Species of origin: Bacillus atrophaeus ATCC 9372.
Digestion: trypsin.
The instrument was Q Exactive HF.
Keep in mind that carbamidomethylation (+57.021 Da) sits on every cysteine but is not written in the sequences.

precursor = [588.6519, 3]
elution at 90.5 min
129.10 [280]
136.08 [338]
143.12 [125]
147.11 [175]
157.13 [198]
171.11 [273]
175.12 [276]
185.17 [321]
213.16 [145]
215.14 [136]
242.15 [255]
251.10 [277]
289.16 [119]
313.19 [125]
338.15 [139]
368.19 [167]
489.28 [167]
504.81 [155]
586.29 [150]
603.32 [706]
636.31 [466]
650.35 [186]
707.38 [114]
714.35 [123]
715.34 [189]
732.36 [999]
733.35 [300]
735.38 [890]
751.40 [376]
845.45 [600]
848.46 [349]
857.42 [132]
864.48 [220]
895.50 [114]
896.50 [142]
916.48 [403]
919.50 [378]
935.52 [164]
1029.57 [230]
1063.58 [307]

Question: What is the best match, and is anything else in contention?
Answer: AHEIQGVLALENSLNR [99%]

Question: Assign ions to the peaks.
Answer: y1 (175.12) | int(VL-CO) (185.17) | int(VL) (213.16) | int(IQ) (242.15) | y2 (289.16) | b3 (338.15) | b7(2+) (368.19) | y4 (489.28) | y5-NH3 (586.29) | y5 (603.32) | b6 (636.31) | a7 (707.38) | y6-H2O (714.35) | y6-NH3 (715.34) | y6 (732.36) | b7 (735.38) | y7 (845.45) | b8 (848.46) | y8 (916.48) | b9 (919.50) | y9 (1029.57)

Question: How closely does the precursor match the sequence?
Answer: Taking 588.6515 as the calculated m/z, the error equals +0.7 ppm.

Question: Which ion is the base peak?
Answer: The peak at m/z 732.36 is assigned to y6, which represents the last 6 residues (ENSLNR), charge 1+.